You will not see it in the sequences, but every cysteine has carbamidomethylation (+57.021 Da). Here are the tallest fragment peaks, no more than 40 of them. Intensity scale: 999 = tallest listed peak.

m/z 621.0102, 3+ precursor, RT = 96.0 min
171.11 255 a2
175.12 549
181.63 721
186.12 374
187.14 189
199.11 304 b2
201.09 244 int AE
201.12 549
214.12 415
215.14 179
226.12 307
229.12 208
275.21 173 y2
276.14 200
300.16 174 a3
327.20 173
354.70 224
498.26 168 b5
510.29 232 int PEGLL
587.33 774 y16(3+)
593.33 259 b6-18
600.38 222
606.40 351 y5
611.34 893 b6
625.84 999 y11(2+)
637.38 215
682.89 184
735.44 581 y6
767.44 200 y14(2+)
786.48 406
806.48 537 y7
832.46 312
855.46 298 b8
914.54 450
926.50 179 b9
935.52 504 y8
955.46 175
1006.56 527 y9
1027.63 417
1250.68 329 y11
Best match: TPEGLLPFAEAEAFLKK - 0.99
Modified residues: none; Formula: C88H137N19O25; Calculated mass: 1860.0033 Da; Precursor error: +2.9 ppm; Intensity explained: 55%; Bonds covered: 11 of 16; Protein: MAP7 domain-containing protein 1 isoform X2 (Map7d1, A0A9J7FCK6); Organism: Cricetulus griseus; Precursor neutral mass: 1860.009 Da

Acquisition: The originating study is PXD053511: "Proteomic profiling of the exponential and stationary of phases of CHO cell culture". Sample from Cricetulus griseus. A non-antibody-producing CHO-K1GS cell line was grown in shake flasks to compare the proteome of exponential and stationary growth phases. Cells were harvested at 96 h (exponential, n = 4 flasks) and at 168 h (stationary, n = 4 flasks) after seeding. The sample: strain: CHO-K1GS (non-antibody producing); material: cell pellet; medium: CD FortiCHO with 4 mM L-glutamine; treatment: cycloheximide before harvest; dose: 100 µg/ml for 5 min; time: 96 h (exponential phase). The protease used was trypsin. Mass spectrometer: Orbitrap Eclipse. Fragmentation method: HCD.